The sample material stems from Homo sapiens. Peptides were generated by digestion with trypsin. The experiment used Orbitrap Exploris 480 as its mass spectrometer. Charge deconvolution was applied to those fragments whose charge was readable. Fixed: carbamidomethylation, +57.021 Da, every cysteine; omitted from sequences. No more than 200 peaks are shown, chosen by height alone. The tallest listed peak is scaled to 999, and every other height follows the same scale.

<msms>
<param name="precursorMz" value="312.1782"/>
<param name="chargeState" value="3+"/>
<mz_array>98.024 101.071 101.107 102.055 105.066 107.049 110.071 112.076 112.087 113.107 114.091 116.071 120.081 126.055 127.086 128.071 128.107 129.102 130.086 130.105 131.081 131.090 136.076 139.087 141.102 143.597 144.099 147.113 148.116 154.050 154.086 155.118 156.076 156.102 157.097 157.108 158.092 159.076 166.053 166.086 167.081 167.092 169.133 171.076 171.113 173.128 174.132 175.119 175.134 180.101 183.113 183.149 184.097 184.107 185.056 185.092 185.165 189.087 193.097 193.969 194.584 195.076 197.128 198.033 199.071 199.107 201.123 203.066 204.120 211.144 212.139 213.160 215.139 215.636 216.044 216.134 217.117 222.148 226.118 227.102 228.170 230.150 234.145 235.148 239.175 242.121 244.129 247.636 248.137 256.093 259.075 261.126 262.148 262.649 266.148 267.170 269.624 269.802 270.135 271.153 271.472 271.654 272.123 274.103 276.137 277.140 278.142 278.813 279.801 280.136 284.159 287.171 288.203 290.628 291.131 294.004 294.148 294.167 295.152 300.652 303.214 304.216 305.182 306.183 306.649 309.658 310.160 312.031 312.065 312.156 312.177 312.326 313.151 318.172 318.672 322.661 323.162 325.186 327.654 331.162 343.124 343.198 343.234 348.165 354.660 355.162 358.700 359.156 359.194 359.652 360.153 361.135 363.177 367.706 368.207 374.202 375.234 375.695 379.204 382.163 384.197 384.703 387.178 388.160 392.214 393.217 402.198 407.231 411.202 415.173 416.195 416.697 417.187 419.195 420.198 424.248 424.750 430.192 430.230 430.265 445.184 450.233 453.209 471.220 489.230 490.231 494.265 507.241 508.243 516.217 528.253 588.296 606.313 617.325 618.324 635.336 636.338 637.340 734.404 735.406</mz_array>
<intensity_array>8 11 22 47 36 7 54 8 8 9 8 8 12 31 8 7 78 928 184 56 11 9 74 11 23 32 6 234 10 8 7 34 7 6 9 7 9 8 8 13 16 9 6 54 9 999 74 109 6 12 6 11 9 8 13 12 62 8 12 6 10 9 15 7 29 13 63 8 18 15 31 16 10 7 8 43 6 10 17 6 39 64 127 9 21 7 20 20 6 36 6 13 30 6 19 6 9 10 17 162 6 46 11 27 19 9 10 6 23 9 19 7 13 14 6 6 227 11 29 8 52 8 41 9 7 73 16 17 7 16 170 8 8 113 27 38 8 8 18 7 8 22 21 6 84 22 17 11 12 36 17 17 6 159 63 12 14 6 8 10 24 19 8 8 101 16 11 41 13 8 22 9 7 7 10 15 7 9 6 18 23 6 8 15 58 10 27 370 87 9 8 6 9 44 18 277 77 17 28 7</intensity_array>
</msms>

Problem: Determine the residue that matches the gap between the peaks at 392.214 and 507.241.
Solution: The difference is 115.027, which corresponds to asparagine (N) with deamidation, residue mass 115.027.

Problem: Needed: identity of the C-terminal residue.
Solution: Lysine (K)

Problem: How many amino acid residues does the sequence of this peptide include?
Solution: The peptide is 9 residues long.

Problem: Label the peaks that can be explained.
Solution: y1 +K at 147.113 | y2 +S at 234.145 | y3 +A at 305.182 | y4 +S at 392.214 | y5 +N[Deamidated] at 507.241 | y6 +K at 635.336 | y6++ at 318.172 | y7 +V at 734.404 | y7++ at 367.706 | y8++ +I at 424.248 | b2 +SI at 201.123 | y1-H2O at 129.102 | y1-NH3 at 130.086 | y2-H2O at 216.134 | y2-NH3 at 217.117 | y3-H2O at 287.171 | y4-H2O at 374.202 | y5-H2O at 489.230 | y6-H2O at 617.325 | y6-NH3++ at 309.658 | y7-H2O++ at 358.700 | y7-NH3++ at 359.194 | b2-H2O at 183.113 | a2 at 173.128 | p+++ at 312.177 | int(SA-CO) at 131.081 | int(SA) at 159.076 | int(N[Deamidated]S-H2O) at 185.056 | int(IV-CO) at 185.165 | int(N[Deamidated]S) at 203.066 | int(IV) at 213.160 | int(VK) at 228.170 | int(KN[Deamidated]) at 244.129 | int(N[Deamidated]SA-H2O) at 256.093 | int(N[Deamidated]SA) at 274.103 | int(KN[Deamidated]S-H2O) at 313.151 | int(KN[Deamidated]S) at 331.162 | int(VKN[Deamidated]) at 343.198 | int(N[Deamidated]SAS) at 361.135 | int(KN[Deamidated]SA) at 402.198 | int(VKN[Deamidated]S) at 430.230 | imm. K at 101.107 | y1-H2O M+1 at 130.105 | y1-NH3 M+1 at 131.090 | y1 M+1 at 148.116 | a2 M+1 at 174.132 | a2 M+2 at 175.134 | y2 M+1 at 235.148 | y3 M+1 at 306.183 | y6-NH3++ M+1 at 310.160 | y6++ M+1 at 318.672 | y7++ M+1 at 368.207 | y4 M+1 at 393.217 | y8++ M+1 at 424.750 | y5-H2O M+1 at 490.231 | y5 M+1 at 508.243 | y6-H2O M+1 at 618.324 | y6 M+1 at 636.338 | y6 M+2 at 637.340 | y7 M+1 at 735.406

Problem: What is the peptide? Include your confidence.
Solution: SIVKN[Deamidated]SASK
Probability: 0.99

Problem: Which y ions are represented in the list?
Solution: y1, y2, y3, y4, y5, y6, y7 and y8.